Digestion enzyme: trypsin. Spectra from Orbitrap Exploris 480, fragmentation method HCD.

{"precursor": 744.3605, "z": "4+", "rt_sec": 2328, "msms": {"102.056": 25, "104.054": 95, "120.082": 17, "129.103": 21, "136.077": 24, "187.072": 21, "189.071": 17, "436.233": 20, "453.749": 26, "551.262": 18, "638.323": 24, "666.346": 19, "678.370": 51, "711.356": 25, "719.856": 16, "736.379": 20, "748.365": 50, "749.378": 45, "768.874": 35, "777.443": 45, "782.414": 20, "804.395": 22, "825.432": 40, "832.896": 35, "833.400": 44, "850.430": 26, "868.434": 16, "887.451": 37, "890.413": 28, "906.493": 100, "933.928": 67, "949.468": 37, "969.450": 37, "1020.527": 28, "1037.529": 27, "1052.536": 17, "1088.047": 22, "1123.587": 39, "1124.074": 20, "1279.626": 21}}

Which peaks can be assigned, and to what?
436.233 -> y4, 551.262 -> y5, 736.379 -> y7, 850.430 -> y8, 1020.527 -> y10, 1279.626 -> y12, 711.356 -> y14++, 768.874 -> y15++, 804.395 -> y16++, 832.896 -> y17++, 890.413 -> y18++, 933.928 -> y19++, 969.450 -> y20++, 678.370 -> b6, 777.443 -> b7, 906.493 -> b8, 453.749 -> b8++, 1037.529 -> b9, 719.856 -> b14++, 833.400 -> y8-NH3, 187.072 -> AD internal, 102.056 -> imm E, 104.054 -> imm M, 120.082 -> imm F

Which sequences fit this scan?
LRGFGFVEMASDGADAAMQGLNGKDFGGR [high, 99%]

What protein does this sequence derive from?
RNA-binding protein (C3Y92_04640, A0A4P6HN59, Solidesulfovibrio carbinolicus), residues 43 to 71.